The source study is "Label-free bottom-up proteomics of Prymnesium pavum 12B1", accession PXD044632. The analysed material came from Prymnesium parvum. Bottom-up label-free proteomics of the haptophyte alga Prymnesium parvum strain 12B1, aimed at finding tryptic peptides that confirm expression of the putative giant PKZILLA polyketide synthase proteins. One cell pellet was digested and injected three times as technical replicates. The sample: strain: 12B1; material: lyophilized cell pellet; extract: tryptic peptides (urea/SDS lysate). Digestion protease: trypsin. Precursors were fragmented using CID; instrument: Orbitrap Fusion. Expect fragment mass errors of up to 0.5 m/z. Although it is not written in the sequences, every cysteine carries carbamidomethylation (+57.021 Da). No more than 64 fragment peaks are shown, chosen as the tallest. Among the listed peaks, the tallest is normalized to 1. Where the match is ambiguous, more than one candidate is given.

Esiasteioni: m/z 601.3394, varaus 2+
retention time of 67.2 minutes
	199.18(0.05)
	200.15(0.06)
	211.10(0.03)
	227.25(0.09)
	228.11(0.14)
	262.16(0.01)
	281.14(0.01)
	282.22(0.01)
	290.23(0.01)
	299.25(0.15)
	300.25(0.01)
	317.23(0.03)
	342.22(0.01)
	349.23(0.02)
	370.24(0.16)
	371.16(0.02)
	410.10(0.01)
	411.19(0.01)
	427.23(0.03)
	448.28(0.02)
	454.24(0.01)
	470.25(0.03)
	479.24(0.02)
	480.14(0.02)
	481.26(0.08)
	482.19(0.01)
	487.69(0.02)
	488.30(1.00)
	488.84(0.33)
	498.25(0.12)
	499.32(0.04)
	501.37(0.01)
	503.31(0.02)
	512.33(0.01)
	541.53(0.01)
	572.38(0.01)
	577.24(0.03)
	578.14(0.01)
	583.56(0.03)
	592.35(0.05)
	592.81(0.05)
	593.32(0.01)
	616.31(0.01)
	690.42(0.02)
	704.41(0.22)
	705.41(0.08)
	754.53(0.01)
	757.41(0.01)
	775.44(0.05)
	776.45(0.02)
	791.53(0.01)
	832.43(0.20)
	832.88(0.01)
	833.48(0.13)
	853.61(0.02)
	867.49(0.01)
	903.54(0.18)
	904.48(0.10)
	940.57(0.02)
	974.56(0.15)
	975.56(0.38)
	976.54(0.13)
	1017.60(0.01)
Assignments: 448.28 y4 | 577.24 y5 | 690.42 y6 | 975.56 y9 | 488.30 y9(2+) | 227.25 b2 | 479.24 y9-H2O(2+) | 199.18 a2 | 592.35 precursor-H2O(2+) | 976.54 y9 iso1
Candidates:
  LLPSTLEVSSR - 99%
Elemental formula: C52H92N14O18
Mass error: -5.9 ppm
Backbone bonds with an ion: 4 of 10
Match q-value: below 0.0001
Organism: Prymnesium parvum
Precursor neutral mass: 1200.664 Da
Order not shown by the fragments: P3-T5, V8-R11